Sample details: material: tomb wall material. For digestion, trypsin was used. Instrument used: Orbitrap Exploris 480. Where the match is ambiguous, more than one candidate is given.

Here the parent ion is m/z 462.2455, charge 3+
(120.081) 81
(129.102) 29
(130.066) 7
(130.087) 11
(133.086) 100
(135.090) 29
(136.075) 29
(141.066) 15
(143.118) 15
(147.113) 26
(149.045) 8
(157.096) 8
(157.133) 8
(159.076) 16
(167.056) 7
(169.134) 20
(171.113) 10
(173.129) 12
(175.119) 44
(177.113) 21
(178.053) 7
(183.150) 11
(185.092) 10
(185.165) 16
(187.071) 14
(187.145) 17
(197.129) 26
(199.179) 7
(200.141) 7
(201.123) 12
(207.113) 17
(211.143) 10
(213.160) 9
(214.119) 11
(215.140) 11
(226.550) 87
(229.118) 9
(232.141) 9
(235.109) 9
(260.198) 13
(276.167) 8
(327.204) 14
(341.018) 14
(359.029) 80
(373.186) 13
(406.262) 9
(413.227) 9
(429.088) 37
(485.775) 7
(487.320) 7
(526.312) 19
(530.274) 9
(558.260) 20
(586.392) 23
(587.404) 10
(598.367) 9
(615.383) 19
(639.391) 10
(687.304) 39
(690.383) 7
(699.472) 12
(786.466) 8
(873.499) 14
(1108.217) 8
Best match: GEIDPSFLITHR, 99%
Modifications: none; Molecular formula: C62H97N17O19; Calculated mass: 1383.7147 Da; Mass error: +0.0 ppm; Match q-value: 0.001; Neutral mass: 1383.715 Da; Order not fixed by the main ion series: G1-E2, I3-D4, T10-H11
Labelled peaks:
120.081,Imm-F
159.076,a2
175.119,y1
187.071,b2
207.113,y3²⁺
413.227,y3
485.775,y8²⁺
526.312,y4
639.391,y5
786.466,y6
873.499,y7